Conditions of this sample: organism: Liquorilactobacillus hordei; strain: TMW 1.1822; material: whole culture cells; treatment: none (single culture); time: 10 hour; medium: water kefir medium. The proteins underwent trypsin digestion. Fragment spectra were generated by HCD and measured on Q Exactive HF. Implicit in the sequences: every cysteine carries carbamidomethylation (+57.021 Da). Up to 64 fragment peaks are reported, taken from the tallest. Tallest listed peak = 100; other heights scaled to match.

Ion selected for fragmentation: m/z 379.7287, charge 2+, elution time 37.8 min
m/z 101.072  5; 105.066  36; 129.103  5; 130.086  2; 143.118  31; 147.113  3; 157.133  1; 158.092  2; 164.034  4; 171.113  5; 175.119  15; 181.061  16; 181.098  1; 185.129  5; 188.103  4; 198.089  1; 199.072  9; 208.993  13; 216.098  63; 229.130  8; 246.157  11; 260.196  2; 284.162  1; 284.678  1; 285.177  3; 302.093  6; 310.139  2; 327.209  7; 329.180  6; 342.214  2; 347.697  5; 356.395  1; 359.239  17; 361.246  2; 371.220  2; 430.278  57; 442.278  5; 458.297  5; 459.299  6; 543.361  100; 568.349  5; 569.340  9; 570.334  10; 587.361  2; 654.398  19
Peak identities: 175.119 y1 | 246.157 y2 | 359.239 y3 | 430.278 y4 | 543.361 y5 | 216.098 b2 | 329.180 b3 | 158.092 y1-NH3 | 229.130 y2-NH3 | 342.214 y3-NH3 | 654.398 y6-NH3 | 198.089 b2-H2O | 199.072 b2-NH3 | 188.103 a2 | 371.220 p-NH3^2 | 157.133 internal-LA-CO | 185.129 internal-LA | 101.072 Imm-Q
Proposed sequence: SQLAIAR, probability 99%
Monoisotopic mass: 757.4446 Da
Intensity explained: 63%
Cleavages seen: 5 of 6
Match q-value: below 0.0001
Species: Liquorilactobacillus nagelii
Order not shown by the fragments: S1-Q2